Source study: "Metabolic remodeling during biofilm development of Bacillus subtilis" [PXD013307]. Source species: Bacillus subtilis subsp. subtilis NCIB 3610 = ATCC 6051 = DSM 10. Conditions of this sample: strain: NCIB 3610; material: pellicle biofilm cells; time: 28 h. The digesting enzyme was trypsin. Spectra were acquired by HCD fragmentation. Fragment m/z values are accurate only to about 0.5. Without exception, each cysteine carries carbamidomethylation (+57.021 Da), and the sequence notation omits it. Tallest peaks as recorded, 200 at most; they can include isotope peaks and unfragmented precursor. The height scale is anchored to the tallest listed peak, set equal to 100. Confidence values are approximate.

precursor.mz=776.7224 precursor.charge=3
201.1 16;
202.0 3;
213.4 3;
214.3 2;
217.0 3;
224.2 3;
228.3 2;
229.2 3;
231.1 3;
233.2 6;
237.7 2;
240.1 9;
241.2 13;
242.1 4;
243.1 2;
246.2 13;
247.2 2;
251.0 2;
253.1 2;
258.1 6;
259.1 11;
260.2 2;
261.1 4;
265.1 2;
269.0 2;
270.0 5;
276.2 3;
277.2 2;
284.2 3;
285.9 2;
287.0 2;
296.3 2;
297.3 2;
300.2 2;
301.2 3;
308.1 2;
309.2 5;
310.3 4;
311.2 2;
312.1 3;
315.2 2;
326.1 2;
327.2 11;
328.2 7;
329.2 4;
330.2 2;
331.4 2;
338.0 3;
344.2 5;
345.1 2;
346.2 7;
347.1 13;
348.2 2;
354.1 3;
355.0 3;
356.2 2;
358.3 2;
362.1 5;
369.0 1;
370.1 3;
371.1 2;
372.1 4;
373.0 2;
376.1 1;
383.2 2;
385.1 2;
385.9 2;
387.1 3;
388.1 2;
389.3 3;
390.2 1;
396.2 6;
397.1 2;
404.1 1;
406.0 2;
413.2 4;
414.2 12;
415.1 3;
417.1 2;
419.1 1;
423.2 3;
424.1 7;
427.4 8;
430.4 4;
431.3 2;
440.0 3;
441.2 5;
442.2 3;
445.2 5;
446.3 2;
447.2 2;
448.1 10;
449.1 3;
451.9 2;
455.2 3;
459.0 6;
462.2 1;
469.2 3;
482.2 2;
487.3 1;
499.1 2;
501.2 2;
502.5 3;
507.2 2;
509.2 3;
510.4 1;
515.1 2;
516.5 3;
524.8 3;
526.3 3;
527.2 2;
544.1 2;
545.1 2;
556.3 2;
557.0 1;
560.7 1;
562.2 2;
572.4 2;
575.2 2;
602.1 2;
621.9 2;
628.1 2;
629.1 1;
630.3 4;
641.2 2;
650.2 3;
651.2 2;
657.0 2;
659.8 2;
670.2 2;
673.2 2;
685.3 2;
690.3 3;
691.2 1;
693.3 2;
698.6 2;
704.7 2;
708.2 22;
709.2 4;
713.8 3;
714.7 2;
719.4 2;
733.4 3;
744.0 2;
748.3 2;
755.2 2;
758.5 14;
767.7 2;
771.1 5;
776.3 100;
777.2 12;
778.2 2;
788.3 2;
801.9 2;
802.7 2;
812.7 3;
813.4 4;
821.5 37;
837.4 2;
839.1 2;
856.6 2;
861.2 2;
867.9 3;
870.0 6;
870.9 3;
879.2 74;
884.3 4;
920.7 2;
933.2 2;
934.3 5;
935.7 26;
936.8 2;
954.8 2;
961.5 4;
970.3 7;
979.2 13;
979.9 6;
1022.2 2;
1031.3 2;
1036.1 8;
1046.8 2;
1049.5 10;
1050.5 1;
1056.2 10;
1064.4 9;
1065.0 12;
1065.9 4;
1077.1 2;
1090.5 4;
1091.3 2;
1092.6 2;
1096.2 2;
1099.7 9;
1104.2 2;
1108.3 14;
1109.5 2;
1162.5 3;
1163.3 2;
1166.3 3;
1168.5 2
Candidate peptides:
#1 LSGNSIDTNNGYRVEPYTTVK (99%)
Mods: none | Elemental formula: C100H158N28O36 | Theoretical neutral mass: 2327.1394 Da | Mass error: +2.6 ppm | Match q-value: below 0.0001 | Protein match: Poly(glycerol-phosphate) alpha-glucosyltransferase (tagE, P13484) | Measured neutral mass: 2327.145 Da | Order not fixed by the main ion series: N9-V14, P16-Y17, V20-K21
Fragment ions:
| m/z | ion |
|---|---|
| 879.2 | y15 2+ |
| 821.5 | y14 2+ |
| 935.7 | y16 2+ |
| 708.2 | y6 |
| 201.1 | b2 |
| 1108.3 | y20 2+ |
| 979.2 | y17 2+ |
| 347.1 | y3 |
| 246.2 | y2 |
| 1065.0 | y19 2+ |
| 448.1 | y4 |
| 240.1 | b3-H2O |
| 1036.1 | y18 2+ |
| 870.0 | y15-H2O 2+ |
| 258.1 | b3 |
| 709.2 | y6 isotope |
| 449.1 | y4 isotope |
| 788.3 | b8 |
| 837.4 | y7 |